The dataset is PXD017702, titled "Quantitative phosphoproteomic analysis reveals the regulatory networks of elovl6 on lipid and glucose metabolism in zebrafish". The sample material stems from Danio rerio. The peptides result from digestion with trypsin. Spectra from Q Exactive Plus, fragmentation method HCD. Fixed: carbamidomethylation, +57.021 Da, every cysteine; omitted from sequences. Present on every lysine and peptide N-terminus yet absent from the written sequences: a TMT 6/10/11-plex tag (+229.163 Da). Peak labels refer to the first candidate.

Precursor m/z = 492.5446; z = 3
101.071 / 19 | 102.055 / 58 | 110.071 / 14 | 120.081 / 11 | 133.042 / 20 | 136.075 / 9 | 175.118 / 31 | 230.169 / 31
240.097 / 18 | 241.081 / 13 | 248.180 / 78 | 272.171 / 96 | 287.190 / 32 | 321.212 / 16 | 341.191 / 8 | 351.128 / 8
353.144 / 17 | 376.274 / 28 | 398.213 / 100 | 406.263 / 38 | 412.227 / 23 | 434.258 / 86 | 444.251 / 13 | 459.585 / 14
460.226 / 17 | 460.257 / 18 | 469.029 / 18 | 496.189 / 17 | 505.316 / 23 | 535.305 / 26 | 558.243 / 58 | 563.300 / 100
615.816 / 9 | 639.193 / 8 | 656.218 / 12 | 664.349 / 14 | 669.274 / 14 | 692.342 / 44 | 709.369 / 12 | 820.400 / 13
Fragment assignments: y1 +R = 175.118; y2 +P = 272.171; y4 +GS(ph) = 496.189; y5 +C = 656.218; b1 +G = 287.190; b2 +F = 434.258; b3 +E = 563.300; b4 +E = 692.342; b5 +Q = 820.400; y3-H3PO4 = 341.191; y4-H3PO4 = 398.213; y5-H3PO4 = 558.243; y5-NH3 = 639.193; a2 = 406.263; a3 = 535.305; a4 = 664.349; imm(Q) = 101.071; imm(E) = 102.055; imm(F) = 120.081; imm(C(cam)) = 133.042; intact tag = 230.169
Shortlist:
  GFEEQCGS(ph)PR	confident
Modified residues: phosphorylation on S8
Calculated monoisotopic mass: 1474.6115 Da
Precursor error: +0.3 ppm
Matched intensity: 69%
Bonds covered: 8 of 9
Species: Danio rerio
Precursor neutral mass: 1474.612 Da